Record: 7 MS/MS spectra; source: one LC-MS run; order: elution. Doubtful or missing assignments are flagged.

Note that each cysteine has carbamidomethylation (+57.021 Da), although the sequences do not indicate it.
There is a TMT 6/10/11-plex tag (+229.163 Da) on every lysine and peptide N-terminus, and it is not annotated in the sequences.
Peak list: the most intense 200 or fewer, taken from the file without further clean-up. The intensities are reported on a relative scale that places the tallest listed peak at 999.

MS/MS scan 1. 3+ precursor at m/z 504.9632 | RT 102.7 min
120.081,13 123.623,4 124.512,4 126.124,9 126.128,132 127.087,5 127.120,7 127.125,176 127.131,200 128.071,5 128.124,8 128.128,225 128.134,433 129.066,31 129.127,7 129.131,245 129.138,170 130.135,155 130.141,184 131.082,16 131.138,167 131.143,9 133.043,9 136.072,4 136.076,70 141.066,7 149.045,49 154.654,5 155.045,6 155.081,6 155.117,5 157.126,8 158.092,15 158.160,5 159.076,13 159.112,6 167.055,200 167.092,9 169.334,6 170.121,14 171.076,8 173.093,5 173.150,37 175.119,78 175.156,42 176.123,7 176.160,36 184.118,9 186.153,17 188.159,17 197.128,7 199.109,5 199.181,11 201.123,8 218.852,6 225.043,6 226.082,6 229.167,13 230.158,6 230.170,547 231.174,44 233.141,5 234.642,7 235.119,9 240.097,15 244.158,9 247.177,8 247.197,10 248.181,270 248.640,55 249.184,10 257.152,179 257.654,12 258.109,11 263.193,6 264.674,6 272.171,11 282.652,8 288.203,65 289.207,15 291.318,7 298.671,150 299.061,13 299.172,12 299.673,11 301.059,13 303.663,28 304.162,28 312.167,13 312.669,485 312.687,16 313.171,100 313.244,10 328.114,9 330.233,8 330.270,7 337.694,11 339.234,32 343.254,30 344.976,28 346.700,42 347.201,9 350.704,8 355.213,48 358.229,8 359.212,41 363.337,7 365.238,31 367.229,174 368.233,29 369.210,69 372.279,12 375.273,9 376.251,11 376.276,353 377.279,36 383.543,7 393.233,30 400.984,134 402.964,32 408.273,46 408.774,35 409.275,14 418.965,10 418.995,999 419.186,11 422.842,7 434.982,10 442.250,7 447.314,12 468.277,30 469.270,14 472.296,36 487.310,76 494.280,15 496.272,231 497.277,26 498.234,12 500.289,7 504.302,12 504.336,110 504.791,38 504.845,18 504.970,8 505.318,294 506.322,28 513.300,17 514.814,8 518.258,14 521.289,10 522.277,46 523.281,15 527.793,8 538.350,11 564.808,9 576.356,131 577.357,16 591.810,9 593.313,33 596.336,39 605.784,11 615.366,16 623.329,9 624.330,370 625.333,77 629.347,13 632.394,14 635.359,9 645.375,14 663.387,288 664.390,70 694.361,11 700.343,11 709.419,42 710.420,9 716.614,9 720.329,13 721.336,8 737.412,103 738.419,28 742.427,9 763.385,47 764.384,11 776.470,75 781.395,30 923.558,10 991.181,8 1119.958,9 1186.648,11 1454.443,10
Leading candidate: HEQLLSAEK
Confidence: 0.99
Close rivals: -
Modifications: only the fixed ones
Matched intensity: 57%
Cleavages seen: 7 of 8
Organism: Homo sapiens
Annotated peaks: 126.124 (reporter ion) | 126.128 (reporter ion) | 127.120 (reporter ion) | 127.125 (reporter ion) | 127.131 (reporter ion) | 128.124 (reporter ion) | 128.128 (reporter ion) | 128.134 (reporter ion) | 129.127 (reporter ion) | 129.131 (reporter ion) | 129.138 (reporter ion) | 130.135 (reporter ion) | 130.141 (reporter ion) | 131.082 (internal-SA-28) | 131.138 (reporter ion) | 131.143 (reporter ion) | 141.066 (internal-SA-18) | 159.076 (internal-SA) | 184.118 (b1^2+) | 201.123 (internal-LS) | 230.170 (whole tag) | 231.174 (whole tag isotope) | 240.097 (internal-EQ-18) | 244.158 (y2-18^2+) | 248.640 (b2^2+) | 258.109 (internal-EQ) | 303.663 (b3-18^2+) | 312.669 (b3^2+) | 313.171 (b3^2+ isotope) | 339.234 (a1) | 367.229 (b1) | 368.233 (b1 isotope) | 369.210 (b4^2+) | 376.276 (y1) | 377.279 (y1 isotope) | 468.277 (a2) | 469.270 (b6^2+) | 487.310 (y2-18) | 496.272 (b2) | 497.277 (b2 isotope) | 576.356 (y3) | 577.357 (y3 isotope) | 596.336 (a3) | 624.330 (b3) | 625.333 (b3 isotope) | 645.375 (y4-18) | 663.387 (y4) | 664.390 (y4 isotope) | 709.419 (a4) | 710.420 (a4 isotope) | 737.412 (b4) | 738.419 (b4 isotope) | 776.470 (y5)

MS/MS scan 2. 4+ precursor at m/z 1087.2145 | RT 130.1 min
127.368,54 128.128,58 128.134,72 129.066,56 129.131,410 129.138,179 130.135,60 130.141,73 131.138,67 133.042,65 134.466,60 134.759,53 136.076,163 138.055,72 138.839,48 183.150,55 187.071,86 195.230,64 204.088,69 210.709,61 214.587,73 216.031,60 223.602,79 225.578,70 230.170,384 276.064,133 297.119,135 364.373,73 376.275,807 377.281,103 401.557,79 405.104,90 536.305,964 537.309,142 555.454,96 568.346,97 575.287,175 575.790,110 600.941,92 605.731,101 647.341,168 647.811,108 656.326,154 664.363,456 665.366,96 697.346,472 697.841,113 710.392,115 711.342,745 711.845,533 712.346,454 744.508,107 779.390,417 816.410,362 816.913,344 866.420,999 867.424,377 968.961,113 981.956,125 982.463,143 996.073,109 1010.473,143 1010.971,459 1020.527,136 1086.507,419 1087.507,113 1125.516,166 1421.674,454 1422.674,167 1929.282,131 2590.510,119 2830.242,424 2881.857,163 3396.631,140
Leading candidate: RNNCFVESGQPICGNGMVEQGEECDCGYSDQCK selected as M+3
Confidence: 0.80
Close rivals: RNNCFVESGQPICGNGMVEQ[+0.9840]GEECDCGYSDQCK selected as M+2 0.10
Organism: Homo sapiens
Annotated peaks (first sequence): 128.128 (reporter ion) | 128.134 (reporter ion) | 129.131 (reporter ion) | 129.138 (reporter ion) | 130.135 (reporter ion) | 130.141 (reporter ion) | 131.138 (reporter ion) | 133.042 (imm C(cam)) | 136.076 (imm Y) | 187.071 (internal-GE) | 230.170 (whole tag) | 276.064 (internal-CD) | 376.275 (y1) | 377.281 (y1 isotope) | 405.104 (internal-ECD) | 536.305 (y2) | 537.309 (y2 isotope) | 575.287 (b7^2+) | 575.790 (b7^2+ isotope) | 647.341 (y3-17) | 664.363 (y3) | 665.366 (y3 isotope) | 711.342 (b10^2+) | 711.845 (b10^2+ isotope) | 712.346 (b10^2+ 2nd isotope) | 779.390 (y4) | 816.410 (b12^2+) | 816.913 (b12^2+ isotope) | 866.420 (y5) | 867.424 (y5 isotope) | 981.956 (b15^2+) | 982.463 (b15^2+ isotope) | 1010.473 (b16^2+) | 1010.971 (b16^2+ isotope) | 1020.527 (b6) | 1125.516 (b18^2+) | 1421.674 (b10) | 1422.674 (b10 isotope)

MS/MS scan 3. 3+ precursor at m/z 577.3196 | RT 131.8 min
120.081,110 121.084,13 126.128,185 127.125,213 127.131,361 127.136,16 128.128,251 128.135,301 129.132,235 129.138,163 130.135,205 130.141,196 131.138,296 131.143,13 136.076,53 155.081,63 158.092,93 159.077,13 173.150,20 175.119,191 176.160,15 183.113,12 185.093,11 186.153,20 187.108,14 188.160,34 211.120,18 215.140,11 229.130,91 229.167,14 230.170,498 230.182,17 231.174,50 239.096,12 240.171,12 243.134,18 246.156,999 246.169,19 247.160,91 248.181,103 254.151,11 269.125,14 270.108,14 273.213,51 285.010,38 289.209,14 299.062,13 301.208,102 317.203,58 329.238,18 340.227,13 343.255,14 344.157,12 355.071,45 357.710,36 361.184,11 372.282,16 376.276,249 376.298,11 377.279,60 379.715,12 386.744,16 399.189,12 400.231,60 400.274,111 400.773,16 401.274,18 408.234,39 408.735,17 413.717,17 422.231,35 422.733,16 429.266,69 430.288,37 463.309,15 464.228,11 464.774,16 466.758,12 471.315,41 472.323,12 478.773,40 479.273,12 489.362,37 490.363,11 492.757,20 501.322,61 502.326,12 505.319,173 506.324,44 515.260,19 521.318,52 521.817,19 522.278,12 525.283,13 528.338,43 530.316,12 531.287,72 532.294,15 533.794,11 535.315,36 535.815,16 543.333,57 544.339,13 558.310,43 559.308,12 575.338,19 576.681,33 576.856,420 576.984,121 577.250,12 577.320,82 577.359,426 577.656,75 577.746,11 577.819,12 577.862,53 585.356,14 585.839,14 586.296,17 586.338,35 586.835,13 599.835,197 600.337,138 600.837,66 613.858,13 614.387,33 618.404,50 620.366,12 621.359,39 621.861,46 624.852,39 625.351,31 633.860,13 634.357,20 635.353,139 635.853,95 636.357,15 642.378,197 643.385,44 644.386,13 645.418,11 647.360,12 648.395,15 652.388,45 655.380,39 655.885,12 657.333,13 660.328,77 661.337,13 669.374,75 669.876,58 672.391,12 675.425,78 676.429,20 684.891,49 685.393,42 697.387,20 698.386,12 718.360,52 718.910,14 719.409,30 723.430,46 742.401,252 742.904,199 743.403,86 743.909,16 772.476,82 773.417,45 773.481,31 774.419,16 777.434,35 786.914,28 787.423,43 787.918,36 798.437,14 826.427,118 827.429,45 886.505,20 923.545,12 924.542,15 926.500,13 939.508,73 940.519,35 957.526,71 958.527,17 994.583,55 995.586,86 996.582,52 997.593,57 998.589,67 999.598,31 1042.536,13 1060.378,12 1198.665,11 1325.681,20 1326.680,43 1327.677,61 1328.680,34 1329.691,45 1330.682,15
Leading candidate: AQERELLEAVDAR selected as M+1
Confidence: 0.99
Close rivals: -
Modifications: only the fixed ones
Matched intensity: 57%
Cleavages seen: 12 of 12
Organism: Homo sapiens
Annotated peaks: 126.128 (reporter ion) | 127.125 (reporter ion) | 127.131 (reporter ion) | 127.136 (reporter ion) | 128.128 (reporter ion) | 128.135 (reporter ion) | 129.132 (reporter ion) | 129.138 (reporter ion) | 130.135 (reporter ion) | 130.141 (reporter ion) | 131.138 (reporter ion) | 131.143 (reporter ion) | 158.092 (y1-17) | 175.119 (y1) | 215.140 (internal-EL-28) | 229.130 (y2-17) | 230.170 (whole tag) | 231.174 (whole tag isotope) | 243.134 (internal-EL) | 246.156 (y2) | 247.160 (y2 isotope) | 273.213 (a1) | 301.208 (b1) | 344.157 (y3-17) | 357.710 (b4^2+) | 361.184 (y3) | 413.717 (b5-17^2+) | 422.231 (b5^2+) | 422.733 (b5^2+ isotope) | 429.266 (b2) | 478.773 (b6^2+) | 479.273 (b6^2+ isotope) | 530.316 (a3) | 531.287 (y5) | 532.294 (y5 isotope) | 535.315 (b7^2+) | 535.815 (b7^2+ isotope) | 558.310 (b3) | 559.308 (b3 isotope) | 576.984 (precursor^3+) | 577.320 (precursor^3+ isotope) | 577.656 (precursor^3+ 2nd isotope) | 599.835 (b8^2+) | 600.337 (b8^2+ isotope) | 600.837 (b8^2+ 2nd isotope) | 635.353 (b9^2+) | 635.853 (b9^2+ isotope) | 636.357 (b9^2+ 2nd isotope) | 660.328 (y6) | 661.337 (y6 isotope) | 684.891 (b10^2+) | 685.393 (b10^2+ isotope) | 697.387 (b4-17) | 698.386 (b4-17 isotope) | 742.401 (b11^2+) | 742.904 (b11^2+ isotope) | 743.403 (b11^2+ 2nd isotope) | 743.909 (b11^2+ 3rd isotope) | 773.417 (y7) | 774.419 (y7 isotope) | 826.427 (b5-17) | 827.429 (b5-17 isotope) | 886.505 (y8) | 939.508 (b6-17) | 940.519 (b6-17 isotope) | 1198.665 (b8)

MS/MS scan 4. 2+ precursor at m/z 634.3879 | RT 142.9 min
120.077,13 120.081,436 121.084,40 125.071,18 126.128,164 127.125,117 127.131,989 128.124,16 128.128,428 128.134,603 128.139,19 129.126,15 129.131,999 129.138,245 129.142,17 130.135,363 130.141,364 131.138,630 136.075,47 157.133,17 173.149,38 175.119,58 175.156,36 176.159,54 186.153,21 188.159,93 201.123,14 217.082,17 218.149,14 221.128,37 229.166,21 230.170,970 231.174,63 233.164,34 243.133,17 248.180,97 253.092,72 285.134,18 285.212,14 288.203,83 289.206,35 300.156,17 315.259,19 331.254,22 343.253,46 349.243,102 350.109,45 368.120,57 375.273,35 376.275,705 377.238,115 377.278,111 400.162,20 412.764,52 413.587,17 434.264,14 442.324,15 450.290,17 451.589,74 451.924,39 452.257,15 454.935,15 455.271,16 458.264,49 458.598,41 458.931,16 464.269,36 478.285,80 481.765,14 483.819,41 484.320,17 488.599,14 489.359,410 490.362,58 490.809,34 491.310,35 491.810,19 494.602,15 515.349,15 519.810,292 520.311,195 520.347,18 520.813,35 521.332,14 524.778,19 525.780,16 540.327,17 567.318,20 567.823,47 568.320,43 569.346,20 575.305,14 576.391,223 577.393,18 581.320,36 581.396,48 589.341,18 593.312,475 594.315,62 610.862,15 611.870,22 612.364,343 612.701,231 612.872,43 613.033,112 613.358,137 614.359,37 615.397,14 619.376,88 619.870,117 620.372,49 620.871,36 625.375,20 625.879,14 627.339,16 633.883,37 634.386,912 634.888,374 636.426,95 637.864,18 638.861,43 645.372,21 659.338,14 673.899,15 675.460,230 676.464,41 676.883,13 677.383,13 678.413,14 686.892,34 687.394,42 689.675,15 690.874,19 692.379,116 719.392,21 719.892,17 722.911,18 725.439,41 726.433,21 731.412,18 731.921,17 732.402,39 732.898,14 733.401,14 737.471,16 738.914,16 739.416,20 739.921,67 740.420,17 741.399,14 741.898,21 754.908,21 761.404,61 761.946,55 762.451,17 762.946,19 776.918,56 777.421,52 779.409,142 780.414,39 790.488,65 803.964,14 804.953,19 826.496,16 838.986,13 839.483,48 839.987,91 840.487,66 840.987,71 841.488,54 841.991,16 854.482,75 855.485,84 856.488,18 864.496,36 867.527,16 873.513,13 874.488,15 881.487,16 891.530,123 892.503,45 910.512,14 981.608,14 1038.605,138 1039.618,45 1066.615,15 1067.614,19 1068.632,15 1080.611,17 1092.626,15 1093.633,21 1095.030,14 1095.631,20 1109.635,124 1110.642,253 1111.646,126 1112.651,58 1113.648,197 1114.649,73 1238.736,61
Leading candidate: FTDVSIK
Confidence: 0.99
Close rivals: -
Modifications: only the fixed ones
Matched intensity: 62%
Cleavages seen: 6 of 6
Organism: Homo sapiens
Annotated peaks: 120.081 (imm F) | 121.084 (imm F isotope) | 126.128 (reporter ion) | 127.125 (reporter ion) | 127.131 (reporter ion) | 128.124 (reporter ion) | 128.128 (reporter ion) | 128.134 (reporter ion) | 128.139 (reporter ion) | 129.126 (reporter ion) | 129.131 (reporter ion) | 129.138 (reporter ion) | 129.142 (reporter ion) | 130.135 (reporter ion) | 130.141 (reporter ion) | 131.138 (reporter ion) | 230.170 (whole tag) | 231.174 (whole tag isotope) | 349.243 (a1) | 376.275 (y1) | 377.238 (b1) | 377.278 (y1 isotope) | 450.290 (a2) | 478.285 (b2) | 489.359 (y2) | 490.362 (y2 isotope) | 575.305 (b3-18) | 576.391 (y3) | 577.393 (y3 isotope) | 593.312 (b3) | 594.315 (b3 isotope) | 625.375 (precursor-18^2+) | 625.879 (precursor-18^2+ isotope) | 634.386 (precursor^2+) | 634.888 (precursor^2+ isotope) | 675.460 (y4) | 676.464 (y4 isotope) | 692.379 (b4) | 761.404 (b5-18) | 779.409 (b5) | 780.414 (b5 isotope) | 790.488 (y5) | 864.496 (a6) | 874.488 (b6-18) | 891.530 (y6) | 892.503 (b6)

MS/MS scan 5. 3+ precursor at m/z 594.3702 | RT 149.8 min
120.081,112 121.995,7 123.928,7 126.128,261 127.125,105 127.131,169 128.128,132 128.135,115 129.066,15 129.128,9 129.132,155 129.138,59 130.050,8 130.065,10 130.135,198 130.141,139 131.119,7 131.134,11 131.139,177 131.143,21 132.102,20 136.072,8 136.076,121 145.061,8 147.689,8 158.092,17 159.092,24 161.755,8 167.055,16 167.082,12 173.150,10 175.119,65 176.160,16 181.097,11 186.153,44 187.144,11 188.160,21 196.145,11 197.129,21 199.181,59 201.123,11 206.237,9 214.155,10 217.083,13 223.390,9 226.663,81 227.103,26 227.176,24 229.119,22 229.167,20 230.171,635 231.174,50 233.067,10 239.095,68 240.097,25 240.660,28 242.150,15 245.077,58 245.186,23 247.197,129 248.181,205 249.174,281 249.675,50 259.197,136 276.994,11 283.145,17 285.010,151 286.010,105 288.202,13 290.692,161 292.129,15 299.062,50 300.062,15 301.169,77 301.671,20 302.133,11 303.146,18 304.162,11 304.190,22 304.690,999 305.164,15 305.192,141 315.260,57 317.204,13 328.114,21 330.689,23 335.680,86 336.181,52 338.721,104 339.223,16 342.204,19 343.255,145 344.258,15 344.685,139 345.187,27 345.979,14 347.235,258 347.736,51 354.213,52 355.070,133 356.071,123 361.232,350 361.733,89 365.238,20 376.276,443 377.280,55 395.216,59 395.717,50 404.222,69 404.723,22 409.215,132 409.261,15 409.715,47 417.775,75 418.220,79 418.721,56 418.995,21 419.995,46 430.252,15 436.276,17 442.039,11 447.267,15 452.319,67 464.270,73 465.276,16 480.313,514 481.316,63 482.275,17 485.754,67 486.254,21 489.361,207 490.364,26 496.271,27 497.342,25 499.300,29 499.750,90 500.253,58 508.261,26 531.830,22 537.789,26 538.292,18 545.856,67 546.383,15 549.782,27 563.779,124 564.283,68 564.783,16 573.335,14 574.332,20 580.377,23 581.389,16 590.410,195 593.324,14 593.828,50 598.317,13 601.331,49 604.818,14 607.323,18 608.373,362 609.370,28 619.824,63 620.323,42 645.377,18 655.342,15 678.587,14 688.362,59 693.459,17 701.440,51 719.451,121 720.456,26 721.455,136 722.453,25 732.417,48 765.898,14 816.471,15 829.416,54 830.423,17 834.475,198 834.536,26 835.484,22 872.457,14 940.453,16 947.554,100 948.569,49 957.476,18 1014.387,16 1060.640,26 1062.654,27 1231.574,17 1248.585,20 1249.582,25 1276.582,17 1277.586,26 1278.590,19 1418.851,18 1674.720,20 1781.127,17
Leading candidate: LHQILLDETLK
Confidence: 0.99
Close rivals: -
Modifications: only the fixed ones
Matched intensity: 55%
Cleavages seen: 10 of 10
Organism: Homo sapiens
Annotated peaks: 126.128 (reporter ion) | 127.125 (reporter ion) | 127.131 (reporter ion) | 128.128 (reporter ion) | 128.135 (reporter ion) | 129.128 (reporter ion) | 129.132 (reporter ion) | 129.138 (reporter ion) | 130.135 (reporter ion) | 130.141 (reporter ion) | 131.134 (reporter ion) | 131.139 (reporter ion) | 131.143 (reporter ion) | 199.181 (internal-IL-28) | 201.123 (internal-LD-28) | 214.155 (internal-QI-28) | 217.083 (internal-DE-28) | 227.176 (internal-IL) | 229.119 (internal-LD) | 230.171 (whole tag) | 231.174 (whole tag isotope) | 240.660 (b2^2+) | 242.150 (internal-QI) | 245.077 (internal-DE) | 245.186 (y2^2+) | 304.690 (b3^2+) | 305.192 (b3^2+ isotope) | 315.260 (a1) | 342.204 (internal-LLD) | 343.255 (b1) | 344.258 (b1 isotope) | 361.232 (b4^2+) | 361.733 (b4^2+ isotope) | 376.276 (y1) | 377.280 (y1 isotope) | 409.261 (b5-17^2+) | 417.775 (b5^2+) | 452.319 (a2) | 480.313 (b2) | 481.316 (b2 isotope) | 489.361 (y2) | 490.364 (y2 isotope) | 531.830 (b7^2+) | 580.377 (a3) | 590.410 (y3) | 608.373 (b3) | 609.370 (b3 isotope) | 693.459 (a4) | 701.440 (y4-18) | 719.451 (y4) | 720.456 (y4 isotope) | 721.455 (b4) | 722.453 (b4 isotope) | 816.471 (y5-18) | 834.475 (y5) | 834.536 (b5) | 835.484 (y5 isotope) | 947.554 (y6) | 1060.640 (y7) | 1062.654 (b7)

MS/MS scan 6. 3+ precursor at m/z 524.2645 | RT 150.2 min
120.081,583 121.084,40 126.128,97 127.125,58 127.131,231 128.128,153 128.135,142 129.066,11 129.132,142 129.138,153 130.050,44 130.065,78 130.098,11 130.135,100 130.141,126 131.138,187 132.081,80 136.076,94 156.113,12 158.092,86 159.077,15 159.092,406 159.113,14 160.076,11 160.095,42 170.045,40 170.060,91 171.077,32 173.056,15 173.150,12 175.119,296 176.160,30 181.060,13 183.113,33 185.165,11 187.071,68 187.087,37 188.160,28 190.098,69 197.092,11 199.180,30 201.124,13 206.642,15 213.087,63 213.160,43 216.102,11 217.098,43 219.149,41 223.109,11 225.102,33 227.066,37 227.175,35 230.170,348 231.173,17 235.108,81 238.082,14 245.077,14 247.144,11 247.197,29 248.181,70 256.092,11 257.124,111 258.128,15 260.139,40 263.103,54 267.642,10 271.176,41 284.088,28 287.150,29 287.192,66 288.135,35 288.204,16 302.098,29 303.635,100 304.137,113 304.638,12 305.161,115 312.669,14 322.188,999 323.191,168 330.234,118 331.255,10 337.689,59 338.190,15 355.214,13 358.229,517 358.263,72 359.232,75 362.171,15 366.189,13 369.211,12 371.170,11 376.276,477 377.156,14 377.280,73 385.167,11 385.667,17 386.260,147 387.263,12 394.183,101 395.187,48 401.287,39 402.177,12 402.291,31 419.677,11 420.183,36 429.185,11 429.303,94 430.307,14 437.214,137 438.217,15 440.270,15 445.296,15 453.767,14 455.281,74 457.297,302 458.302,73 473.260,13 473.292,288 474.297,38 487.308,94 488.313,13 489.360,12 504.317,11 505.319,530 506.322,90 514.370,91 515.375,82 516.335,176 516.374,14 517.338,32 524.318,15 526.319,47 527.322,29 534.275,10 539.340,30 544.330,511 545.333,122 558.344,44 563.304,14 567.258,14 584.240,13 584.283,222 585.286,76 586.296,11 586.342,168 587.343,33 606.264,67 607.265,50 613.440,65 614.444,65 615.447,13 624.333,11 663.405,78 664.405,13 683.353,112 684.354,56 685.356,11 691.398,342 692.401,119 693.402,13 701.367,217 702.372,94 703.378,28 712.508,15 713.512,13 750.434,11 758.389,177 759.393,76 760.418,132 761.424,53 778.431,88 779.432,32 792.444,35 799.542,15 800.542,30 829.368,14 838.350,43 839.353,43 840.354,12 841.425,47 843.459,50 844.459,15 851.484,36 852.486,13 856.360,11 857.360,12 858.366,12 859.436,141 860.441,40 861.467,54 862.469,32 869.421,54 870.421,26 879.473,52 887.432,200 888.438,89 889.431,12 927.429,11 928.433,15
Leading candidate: QVEDGEVFDFR selected as M+1
Confidence: 0.99
Close rivals: -
Modifications: only the fixed ones
Matched intensity: 50%
Cleavages seen: 10 of 10
Organism: Homo sapiens
Annotated peaks: 120.081 (imm F) | 121.084 (imm F isotope) | 126.128 (reporter ion) | 127.125 (reporter ion) | 127.131 (reporter ion) | 128.128 (reporter ion) | 128.135 (reporter ion) | 129.132 (reporter ion) | 129.138 (reporter ion) | 130.135 (reporter ion) | 130.141 (reporter ion) | 131.138 (reporter ion) | 158.092 (y1-17) | 159.077 (internal-GE-28) | 173.056 (internal-DG) | 175.119 (y1) | 187.071 (internal-GE) | 219.149 (internal-VF-28) | 227.066 (internal-ED-18) | 230.170 (whole tag) | 231.173 (whole tag isotope) | 235.108 (internal-FD-28) | 245.077 (internal-ED) | 247.144 (internal-VF) | 263.103 (internal-FD) | 284.088 (internal-EDG-18) | 302.098 (internal-EDG) | 305.161 (y2-17) | 322.188 (y2) | 323.191 (y2 isotope) | 330.234 (a1) | 358.229 (b1) | 359.232 (b1 isotope) | 362.171 (internal-VFD) | 420.183 (y3-17) | 429.303 (a2) | 430.307 (a2 isotope) | 437.214 (y3) | 438.217 (y3 isotope) | 440.270 (b2-17) | 457.297 (b2) | 458.302 (b2 isotope) | 558.344 (a3) | 567.258 (y4-17) | 584.283 (y4) | 585.286 (y4 isotope) | 586.342 (b3) | 587.343 (b3 isotope) | 683.353 (y5) | 684.354 (y5 isotope) | 685.356 (y5 2nd isotope) | 701.367 (b4) | 702.372 (b4 isotope) | 703.378 (b4 2nd isotope) | 758.389 (b5) | 759.393 (b5 isotope) | 859.436 (a6) | 860.441 (a6 isotope) | 869.421 (y7) | 870.421 (y7 isotope) | 887.432 (b6) | 888.438 (b6 isotope)

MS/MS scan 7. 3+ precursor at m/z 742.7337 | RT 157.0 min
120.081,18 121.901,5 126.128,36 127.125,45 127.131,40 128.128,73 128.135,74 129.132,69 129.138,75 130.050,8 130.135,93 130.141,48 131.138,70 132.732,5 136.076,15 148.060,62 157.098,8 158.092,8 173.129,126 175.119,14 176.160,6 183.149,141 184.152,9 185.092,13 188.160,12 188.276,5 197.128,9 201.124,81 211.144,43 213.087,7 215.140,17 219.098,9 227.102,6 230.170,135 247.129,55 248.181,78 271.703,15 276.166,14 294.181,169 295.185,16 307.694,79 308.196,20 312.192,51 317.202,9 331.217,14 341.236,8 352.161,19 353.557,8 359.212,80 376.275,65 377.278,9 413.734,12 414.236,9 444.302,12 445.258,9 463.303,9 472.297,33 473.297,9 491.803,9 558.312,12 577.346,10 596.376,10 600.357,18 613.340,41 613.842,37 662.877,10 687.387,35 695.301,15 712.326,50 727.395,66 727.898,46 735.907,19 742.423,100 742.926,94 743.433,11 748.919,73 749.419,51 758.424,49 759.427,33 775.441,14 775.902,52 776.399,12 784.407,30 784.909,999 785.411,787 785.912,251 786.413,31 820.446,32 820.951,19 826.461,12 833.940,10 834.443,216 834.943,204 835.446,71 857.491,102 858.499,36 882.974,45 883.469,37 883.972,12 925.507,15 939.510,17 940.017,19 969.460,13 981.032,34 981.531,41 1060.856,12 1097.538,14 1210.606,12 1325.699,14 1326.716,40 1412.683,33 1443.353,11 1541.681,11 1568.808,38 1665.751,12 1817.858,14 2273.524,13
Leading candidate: ELQSAVPRDVEDVPITVE selected as M+1
Confidence: 0.99
Close rivals: -
Modifications: only the fixed ones
Matched intensity: 81%
Cleavages seen: 15 of 17
Organism: Homo sapiens
Annotated peaks: 126.128 (reporter ion) | 127.125 (reporter ion) | 127.131 (reporter ion) | 128.128 (reporter ion) | 128.135 (reporter ion) | 129.132 (reporter ion) | 129.138 (reporter ion) | 130.050 (y1-18) | 130.135 (reporter ion) | 130.141 (reporter ion) | 131.138 (reporter ion) | 148.060 (y1) | 173.129 (internal-TV-28) | 183.149 (internal-PI-28) | 184.152 (internal-PI-28 isotope) | 197.128 (internal-VP) | 201.124 (internal-TV) | 211.144 (internal-PI) | 215.140 (internal-IT) | 230.170 (whole tag) | 247.129 (y2) | 294.181 (internal-PIT-18) | 295.185 (internal-PIT-18 isotope) | 312.192 (internal-PIT) | 331.217 (a1) | 359.212 (b1) | 444.302 (a2) | 472.297 (b2) | 473.297 (b2 isotope) | 558.312 (y5) | 600.357 (b3) | 613.340 (b9^2+) | 613.842 (b9^2+ isotope) | 662.877 (b10^2+) | 687.387 (b4) | 712.326 (internal-PRDVED) | 727.395 (b11^2+) | 727.898 (b11^2+ isotope) | 758.424 (b5) | 759.427 (b5 isotope) | 775.902 (b12-18^2+) | 776.399 (b12-18^2+ isotope) | 784.909 (b12^2+) | 785.411 (b12^2+ isotope) | 785.912 (b12^2+ 2nd isotope) | 786.413 (b12^2+ 3rd isotope) | 834.443 (b13^2+) | 834.943 (b13^2+ isotope) | 835.446 (b13^2+ 2nd isotope) | 857.491 (b6) | 858.499 (b6 isotope) | 882.974 (b14^2+) | 883.469 (b14^2+ isotope) | 883.972 (b14^2+ 2nd isotope) | 939.510 (b15^2+) | 940.017 (b15^2+ isotope) | 981.032 (b16-18^2+) | 981.531 (b16-18^2+ isotope) | 1097.538 (y10-18) | 1568.808 (b12)

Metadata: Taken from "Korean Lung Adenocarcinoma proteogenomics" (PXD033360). Sample from Homo sapiens. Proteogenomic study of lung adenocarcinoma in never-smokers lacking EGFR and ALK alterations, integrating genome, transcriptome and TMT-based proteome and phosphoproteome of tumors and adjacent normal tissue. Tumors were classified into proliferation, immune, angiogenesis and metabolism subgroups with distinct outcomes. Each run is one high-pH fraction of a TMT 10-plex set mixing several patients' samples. The sample: material: lung tissue; clinical group: never-smoker lung adenocarcinoma without EGFR or ALK alteration; extract: tryptic peptides, high-pH reversed-phase fraction, global proteome; fraction: 13. Protease used: trypsin. Spectra were acquired by HCD fragmentation; the instrument was Q Exactive.